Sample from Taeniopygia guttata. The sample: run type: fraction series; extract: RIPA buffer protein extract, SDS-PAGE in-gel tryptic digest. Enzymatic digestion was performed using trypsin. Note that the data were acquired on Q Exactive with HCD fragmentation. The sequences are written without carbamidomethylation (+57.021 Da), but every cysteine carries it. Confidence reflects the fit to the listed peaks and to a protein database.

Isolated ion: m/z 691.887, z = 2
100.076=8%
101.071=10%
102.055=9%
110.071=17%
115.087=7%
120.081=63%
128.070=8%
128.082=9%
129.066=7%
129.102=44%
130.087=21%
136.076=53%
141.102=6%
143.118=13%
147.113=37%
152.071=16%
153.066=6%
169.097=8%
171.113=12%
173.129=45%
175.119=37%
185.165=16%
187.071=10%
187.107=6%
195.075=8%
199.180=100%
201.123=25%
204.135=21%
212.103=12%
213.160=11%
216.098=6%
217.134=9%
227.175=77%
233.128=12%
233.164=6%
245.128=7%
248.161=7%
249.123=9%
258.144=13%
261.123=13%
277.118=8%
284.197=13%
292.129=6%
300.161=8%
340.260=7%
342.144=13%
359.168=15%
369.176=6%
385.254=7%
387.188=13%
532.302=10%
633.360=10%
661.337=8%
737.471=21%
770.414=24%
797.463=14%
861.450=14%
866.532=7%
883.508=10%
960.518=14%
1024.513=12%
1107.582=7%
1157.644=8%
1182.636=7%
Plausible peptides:
- SLGELIHTLNSAK: 99%
PTMs: none | Formula: C60H103N17O20 | Monoisotopic mass: 1381.7565 Da | Bond coverage: 8 of 12 | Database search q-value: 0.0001 | Neutral mass: 1381.759 Da
Interpreted peaks: a2 = 173.129; y1-H2O = 129.102; y1 = 147.113; b2 = 201.123; y7 = 770.414; y1-NH3 = 130.087; imm(H) = 110.071; b4 = 387.188; b3 = 258.144; y6 = 633.360; y5 = 532.302; y8 = 883.508; imm(E) = 102.055; y11 = 1182.636; b4-H2O = 369.176